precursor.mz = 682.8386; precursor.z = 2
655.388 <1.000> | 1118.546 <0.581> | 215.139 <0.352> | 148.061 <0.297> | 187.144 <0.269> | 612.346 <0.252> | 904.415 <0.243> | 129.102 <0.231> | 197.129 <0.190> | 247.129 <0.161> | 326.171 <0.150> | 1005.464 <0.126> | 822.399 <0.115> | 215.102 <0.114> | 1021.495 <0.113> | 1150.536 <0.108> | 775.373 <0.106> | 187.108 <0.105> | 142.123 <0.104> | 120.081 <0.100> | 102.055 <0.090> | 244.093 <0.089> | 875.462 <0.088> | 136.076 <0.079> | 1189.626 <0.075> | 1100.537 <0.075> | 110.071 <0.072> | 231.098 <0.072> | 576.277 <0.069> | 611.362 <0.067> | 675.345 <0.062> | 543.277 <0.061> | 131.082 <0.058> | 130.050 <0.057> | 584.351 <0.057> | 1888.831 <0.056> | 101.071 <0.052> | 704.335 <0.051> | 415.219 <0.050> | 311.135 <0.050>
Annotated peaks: 148.061: y1, 247.129: y2, 822.399: y7, 1021.495: y9, 1150.536: y10, 215.139: b2, 415.219: b4, 543.277: b5, 875.462: b8, 1118.546: b10, 130.050: y1-H2O, 197.129: b2-H2O, 326.171: b3-H2O, 1100.537: b10-H2O, 187.144: a2, 187.108: int. DV-CO, 215.102: int. DV, 231.098: int. TE, 244.093: int. QD, 101.071: Q immonium, 102.055: E immonium, 120.081: F immonium
Plausible peptides:
1. LTEAQKGFQDVE	99%
Modifications: none
Formula: C59H93N15O22
Error: +0.5 ppm
Bond coverage: 7 of 11
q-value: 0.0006
From protein: Bone marrow stromal antigen 2 (BST2, Q10589)
Protein's organism: Homo sapiens
Measured neutral mass: 1363.663 Da
Order not shown by the fragments: L1-T2, K6-F8, Q9-D10

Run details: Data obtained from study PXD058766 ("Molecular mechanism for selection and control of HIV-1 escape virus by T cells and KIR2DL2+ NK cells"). Species in the dataset: Homo sapiens and Human immunodeficiency virus 1. HLA class I-peptide complexes immunoprecipitated with W6/32 from infected cells, acid-eluted, RP-HPLC pre-fractionated into odd/even pools; nanoLC C18 60 min gradient, Q Exactive HF-X DDA, HCD. The sample: strain: CD4.221-C*12:02; material: B lymphoblastoid cells; treatment: HIV-1 NL4-3 PolV472A infection; genotype: virus Pol V472A mutant; time: 3 days post infection; extract: HLA class I peptides (W6/32 immunoprecipitation); fraction: odd fraction pool. No digest: the peptides were measured without adding a protease.